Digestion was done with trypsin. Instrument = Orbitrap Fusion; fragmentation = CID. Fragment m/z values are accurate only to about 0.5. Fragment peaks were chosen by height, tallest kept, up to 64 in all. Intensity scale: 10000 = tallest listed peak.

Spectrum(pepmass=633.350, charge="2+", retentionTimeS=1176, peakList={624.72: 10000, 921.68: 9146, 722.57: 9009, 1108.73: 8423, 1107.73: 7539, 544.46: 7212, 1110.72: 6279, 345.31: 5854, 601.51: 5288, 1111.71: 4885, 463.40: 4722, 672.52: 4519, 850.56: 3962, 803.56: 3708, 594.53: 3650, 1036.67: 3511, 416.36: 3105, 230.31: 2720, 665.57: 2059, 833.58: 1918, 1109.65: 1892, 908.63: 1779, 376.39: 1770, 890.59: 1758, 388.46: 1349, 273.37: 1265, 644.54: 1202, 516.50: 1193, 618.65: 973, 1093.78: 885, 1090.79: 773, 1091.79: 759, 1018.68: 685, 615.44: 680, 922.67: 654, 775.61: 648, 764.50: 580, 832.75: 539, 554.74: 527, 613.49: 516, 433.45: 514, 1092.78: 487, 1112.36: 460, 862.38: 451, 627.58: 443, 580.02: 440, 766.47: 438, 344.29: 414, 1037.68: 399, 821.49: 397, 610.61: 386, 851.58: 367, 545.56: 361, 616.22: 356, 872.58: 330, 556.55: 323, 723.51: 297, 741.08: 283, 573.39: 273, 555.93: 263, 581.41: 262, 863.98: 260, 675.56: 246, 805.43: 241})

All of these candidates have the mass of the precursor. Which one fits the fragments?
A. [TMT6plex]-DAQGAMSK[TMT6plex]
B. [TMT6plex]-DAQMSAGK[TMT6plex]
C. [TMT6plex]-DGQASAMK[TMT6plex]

Candidate A.

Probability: 0.99
Annotation: b1 (345.31) | y1 (376.39) | a2 (388.46) | b2 (416.36) | y2 (463.40) | a3 (516.50) | b3 (544.46) | b3 isotope (545.56) | y3 (594.53) | b4 (601.51) | p-H2O^2+ (624.72) | a5 (644.54) | y4 (665.57) | b5 (672.52) | y5 (722.57) | y5 isotope (723.51) | a6 (775.61) | b6 (803.56) | y6-NH3 (833.58) | y6 (850.56) | y6 isotope (851.58) | b7-H2O (872.58) | b7 (890.59) | y7 (921.68) | y7 isotope (922.67)